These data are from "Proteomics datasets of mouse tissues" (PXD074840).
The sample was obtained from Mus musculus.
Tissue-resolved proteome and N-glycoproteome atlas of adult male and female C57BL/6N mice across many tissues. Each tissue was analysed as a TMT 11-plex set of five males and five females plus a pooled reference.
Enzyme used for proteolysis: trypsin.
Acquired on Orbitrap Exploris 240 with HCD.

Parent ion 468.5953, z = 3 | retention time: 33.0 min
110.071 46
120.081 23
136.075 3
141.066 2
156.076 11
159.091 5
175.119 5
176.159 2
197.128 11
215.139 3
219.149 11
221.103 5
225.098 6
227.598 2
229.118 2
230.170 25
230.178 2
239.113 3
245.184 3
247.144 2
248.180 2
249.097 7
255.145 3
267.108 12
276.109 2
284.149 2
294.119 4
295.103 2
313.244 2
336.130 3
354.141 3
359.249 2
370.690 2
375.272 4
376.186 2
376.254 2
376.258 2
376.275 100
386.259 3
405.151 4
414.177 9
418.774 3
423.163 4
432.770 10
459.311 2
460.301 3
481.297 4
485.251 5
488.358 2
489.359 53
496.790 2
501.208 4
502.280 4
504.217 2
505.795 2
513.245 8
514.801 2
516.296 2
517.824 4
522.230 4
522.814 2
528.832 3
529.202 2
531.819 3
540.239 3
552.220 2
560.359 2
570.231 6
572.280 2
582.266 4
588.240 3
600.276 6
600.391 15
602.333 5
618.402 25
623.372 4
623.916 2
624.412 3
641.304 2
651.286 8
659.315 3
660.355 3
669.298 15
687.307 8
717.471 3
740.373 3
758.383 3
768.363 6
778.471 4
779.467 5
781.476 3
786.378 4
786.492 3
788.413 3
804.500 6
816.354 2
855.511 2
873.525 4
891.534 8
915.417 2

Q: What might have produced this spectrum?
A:
  VFEHSSVELK[TMT6plex], probability 0.99

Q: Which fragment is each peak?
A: 376.28 -> y1, 489.36 -> y2, 110.07 -> immonium H, 230.17 -> cleaved tag, 618.40 -> y3, 120.08 -> immonium F, 669.30 -> b6-H2O, 600.39 -> y3-H2O, 267.11 -> EH internal, 219.15 -> a2, 414.18 -> FEH internal, 687.31 -> b6, 513.25 -> b4, 891.53 -> y6, 249.10 -> EH-H2O internal, 768.36 -> b7-H2O, 225.10 -> HS internal, 804.50 -> y5, 600.28 -> b5, 485.25 -> a4, 786.38 -> b7, 582.27 -> b5-H2O, 501.21 -> FEHS internal, 873.53 -> y6-H2O, 717.47 -> y4, 336.13 -> EHS-H2O internal, 786.49 -> y5-H2O, 659.32 -> a6, 758.38 -> a7, 354.14 -> EHS internal, 239.11 -> EH-CO internal, 245.18 -> y2++, 247.14 -> b2, 359.25 -> y1-NH3, 915.42 -> b8, 514.80 -> y7++, 572.28 -> a5, 376.19 -> b3, 229.12 -> VE internal, 505.80 -> y7-H2O++

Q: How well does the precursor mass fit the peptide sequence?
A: theoretical_mz=468.5959; error=-1.3 ppm.